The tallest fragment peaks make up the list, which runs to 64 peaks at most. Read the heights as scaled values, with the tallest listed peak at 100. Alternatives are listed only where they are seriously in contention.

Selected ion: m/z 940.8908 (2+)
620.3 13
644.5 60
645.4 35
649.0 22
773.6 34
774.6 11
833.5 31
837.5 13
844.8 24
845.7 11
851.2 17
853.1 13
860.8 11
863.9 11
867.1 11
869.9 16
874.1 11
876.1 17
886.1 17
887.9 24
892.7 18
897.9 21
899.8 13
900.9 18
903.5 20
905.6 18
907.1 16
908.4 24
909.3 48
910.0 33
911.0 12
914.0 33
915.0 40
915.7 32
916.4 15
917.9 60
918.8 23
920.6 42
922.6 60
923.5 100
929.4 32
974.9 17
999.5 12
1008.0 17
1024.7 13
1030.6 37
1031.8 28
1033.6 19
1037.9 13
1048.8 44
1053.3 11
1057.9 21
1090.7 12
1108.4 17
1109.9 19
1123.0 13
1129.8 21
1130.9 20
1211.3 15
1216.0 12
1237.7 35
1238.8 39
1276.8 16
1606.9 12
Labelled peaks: 644.5 is y6, 773.6 is y7 +E, 844.8 is y8 +A, 915.7 is y9 +A, 1030.6 is y10 +D, 1129.8 is y11 +V, 1276.8 is y12 +M[Oxidation], 1237.7 is b12, 833.5 is b8-H2O, 1090.7 is b11-H2O, 774.6 is y7 isotope, 845.7 is y8 isotope, 1031.8 is y10 isotope
Match: SDGDTEM[Oxidation]VDAAEPAAEEK
How sure: 0.90
Molecular formula: C74H117N19O36S | Precursor mass error: +2.2 ppm | Intensity explained: 23% | From protein: DEK C-terminal domain-containing protein (SELMODRAFT_414790, D8RUM3) | Protein positions: 584-601 | Organism: Selaginella moellendorffii | Order not fixed by the main ion series: S1-E6, P13-K18

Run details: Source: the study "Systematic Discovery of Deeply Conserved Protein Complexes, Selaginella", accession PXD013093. The sample originates from Selaginella moellendorffii. Recorded for this sample: run type: fraction series; material: green tissue; extract: native protein extract, size exclusion chromatography; fraction: SEC fraction 04. Digest: trypsin. The measurements were made on Orbitrap Fusion Lumos. Fragment m/z values are accurate only to about 0.5.